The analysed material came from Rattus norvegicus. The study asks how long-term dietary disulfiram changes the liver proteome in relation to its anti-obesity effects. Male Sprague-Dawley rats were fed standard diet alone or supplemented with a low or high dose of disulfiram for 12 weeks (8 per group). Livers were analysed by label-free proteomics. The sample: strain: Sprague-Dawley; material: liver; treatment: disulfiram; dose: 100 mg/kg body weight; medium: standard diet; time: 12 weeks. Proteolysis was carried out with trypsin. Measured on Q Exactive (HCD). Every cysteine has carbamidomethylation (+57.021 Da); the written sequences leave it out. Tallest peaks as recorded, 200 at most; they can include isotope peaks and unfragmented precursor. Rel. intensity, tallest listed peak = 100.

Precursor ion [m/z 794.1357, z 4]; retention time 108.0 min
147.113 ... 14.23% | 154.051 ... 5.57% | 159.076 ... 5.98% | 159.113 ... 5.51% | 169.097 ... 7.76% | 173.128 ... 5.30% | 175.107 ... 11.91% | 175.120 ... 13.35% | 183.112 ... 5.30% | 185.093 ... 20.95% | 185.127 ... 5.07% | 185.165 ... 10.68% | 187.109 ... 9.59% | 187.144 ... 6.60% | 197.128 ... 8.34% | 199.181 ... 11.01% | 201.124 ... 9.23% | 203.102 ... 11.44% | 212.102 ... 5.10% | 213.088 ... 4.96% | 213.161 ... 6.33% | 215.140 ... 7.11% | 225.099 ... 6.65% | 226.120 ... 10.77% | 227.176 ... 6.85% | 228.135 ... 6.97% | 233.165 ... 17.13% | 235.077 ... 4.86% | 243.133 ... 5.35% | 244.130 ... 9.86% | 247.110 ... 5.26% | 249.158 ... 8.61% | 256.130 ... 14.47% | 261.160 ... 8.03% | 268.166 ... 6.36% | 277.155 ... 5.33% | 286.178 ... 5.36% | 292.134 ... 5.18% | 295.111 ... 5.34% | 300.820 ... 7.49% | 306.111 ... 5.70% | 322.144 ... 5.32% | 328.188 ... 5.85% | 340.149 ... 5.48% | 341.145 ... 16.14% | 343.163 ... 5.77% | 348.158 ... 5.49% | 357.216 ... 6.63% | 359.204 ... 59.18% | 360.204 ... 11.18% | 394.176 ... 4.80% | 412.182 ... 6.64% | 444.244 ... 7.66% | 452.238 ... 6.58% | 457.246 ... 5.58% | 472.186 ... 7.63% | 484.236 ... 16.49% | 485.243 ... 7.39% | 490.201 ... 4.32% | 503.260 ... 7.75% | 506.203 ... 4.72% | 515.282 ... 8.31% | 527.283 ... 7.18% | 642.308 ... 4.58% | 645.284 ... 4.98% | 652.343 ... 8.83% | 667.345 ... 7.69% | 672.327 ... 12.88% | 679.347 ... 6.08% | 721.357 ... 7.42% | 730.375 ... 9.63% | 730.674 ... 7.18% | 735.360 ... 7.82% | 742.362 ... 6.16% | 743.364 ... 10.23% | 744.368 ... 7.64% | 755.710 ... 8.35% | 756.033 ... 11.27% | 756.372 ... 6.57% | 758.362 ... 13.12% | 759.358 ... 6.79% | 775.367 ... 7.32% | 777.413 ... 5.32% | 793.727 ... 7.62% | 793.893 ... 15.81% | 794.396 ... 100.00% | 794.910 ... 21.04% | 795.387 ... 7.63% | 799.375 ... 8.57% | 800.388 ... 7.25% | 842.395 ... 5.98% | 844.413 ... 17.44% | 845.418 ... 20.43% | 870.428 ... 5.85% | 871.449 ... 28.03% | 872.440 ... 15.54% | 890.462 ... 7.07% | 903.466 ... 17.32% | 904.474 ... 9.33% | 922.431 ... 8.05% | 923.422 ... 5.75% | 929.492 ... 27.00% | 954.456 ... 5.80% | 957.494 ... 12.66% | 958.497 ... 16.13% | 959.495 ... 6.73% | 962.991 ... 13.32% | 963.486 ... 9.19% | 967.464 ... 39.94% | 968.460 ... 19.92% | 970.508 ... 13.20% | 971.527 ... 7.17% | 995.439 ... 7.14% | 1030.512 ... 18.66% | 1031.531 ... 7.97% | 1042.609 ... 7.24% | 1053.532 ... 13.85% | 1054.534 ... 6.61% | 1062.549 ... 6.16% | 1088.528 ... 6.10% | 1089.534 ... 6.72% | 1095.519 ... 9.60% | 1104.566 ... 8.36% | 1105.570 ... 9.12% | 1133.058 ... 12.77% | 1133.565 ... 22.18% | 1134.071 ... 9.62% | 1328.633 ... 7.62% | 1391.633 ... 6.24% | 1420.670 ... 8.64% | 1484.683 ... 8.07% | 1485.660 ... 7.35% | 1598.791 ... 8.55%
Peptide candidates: {"FLSHCLLVTLACHHPGDFTPAM(+15.99)HASLD(-18.01)K": "90%"}
Modifications: oxidation on M22 and dehydration on D27 | Elemental formula: C141H213N39O39S3 | Precursor error: +2.9 ppm | Intensity explained: 24% | Neutral mass: 3172.514 Da
What each peak is: 147.113 -> y1, 226.120 -> y2-H2O, 233.165 -> a2, 243.133 -> b4²⁺, 244.130 -> y2, 261.160 -> b2, 268.166 -> internal TLA-H2O, 286.178 -> internal TLA, 357.216 -> y3, 444.244 -> y4, 452.238 -> y9-CH4SO²⁺, 484.236 -> y9²⁺, 515.282 -> y5, 527.283 -> b9-H2O²⁺, 645.284 -> b5, 652.343 -> y6, 730.375 -> a6, 758.362 -> b6, 799.375 -> y7, 845.418 -> b14²⁺, 871.449 -> b7, 903.466 -> y9-CH4SO, 904.474 -> y9-CH4SO+i, 967.464 -> y9, 968.460 -> y9+i, 970.508 -> b8, 995.439 -> y18²⁺, 1484.683 -> y14